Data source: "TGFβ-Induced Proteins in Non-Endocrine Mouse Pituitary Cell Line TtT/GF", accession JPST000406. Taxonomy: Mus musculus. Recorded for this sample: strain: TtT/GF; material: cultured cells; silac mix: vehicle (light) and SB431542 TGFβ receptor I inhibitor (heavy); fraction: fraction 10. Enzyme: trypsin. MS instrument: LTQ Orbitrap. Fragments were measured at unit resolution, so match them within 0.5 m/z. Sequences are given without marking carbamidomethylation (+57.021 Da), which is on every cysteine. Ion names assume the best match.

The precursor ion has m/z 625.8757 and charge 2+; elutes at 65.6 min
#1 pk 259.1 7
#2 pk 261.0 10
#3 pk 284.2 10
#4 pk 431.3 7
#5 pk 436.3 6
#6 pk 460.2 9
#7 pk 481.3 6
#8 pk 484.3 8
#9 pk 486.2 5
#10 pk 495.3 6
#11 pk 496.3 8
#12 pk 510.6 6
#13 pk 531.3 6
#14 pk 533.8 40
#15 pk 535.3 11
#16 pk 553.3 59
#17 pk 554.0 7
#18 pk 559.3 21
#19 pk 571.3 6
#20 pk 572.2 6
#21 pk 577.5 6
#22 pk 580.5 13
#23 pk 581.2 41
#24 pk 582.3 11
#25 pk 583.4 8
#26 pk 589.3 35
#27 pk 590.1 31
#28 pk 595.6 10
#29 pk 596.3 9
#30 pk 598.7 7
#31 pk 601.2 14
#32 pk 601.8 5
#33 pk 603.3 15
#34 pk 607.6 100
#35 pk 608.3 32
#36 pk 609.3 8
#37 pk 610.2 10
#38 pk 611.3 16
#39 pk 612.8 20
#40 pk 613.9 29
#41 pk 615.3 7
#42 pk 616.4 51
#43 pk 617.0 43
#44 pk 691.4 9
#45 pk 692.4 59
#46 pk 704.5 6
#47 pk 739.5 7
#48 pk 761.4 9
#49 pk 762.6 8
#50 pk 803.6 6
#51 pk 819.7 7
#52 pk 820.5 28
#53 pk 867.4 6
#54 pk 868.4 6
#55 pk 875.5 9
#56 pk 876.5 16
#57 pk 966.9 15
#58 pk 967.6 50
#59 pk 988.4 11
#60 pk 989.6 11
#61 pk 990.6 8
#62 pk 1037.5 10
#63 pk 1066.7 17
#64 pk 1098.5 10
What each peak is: 496.3 (y4), 692.4 (y6), 820.5 (y7), 967.6 (y8), 484.3 (y8++), 1066.7 (y9), 533.8 (y9++), 284.2 (b3), 431.3 (b4), 559.3 (b5), 1098.5 (b10), 577.5 (y5-H2O), 531.3 (a5), 617.0 (parent-H2O++)
Peptide: ALVFQPVTELK[Label:13C(6)] (confidence 99%)
Mods: a heavy SILAC label on K11
Error: -0.7 ppm
Bond coverage: 6 of 10
Protein match: ATP-dependent 6-phosphofructokinase, muscle type (Pfkm, P47857)
Order taken from the database: A1-L2, P6-V7, T8-L10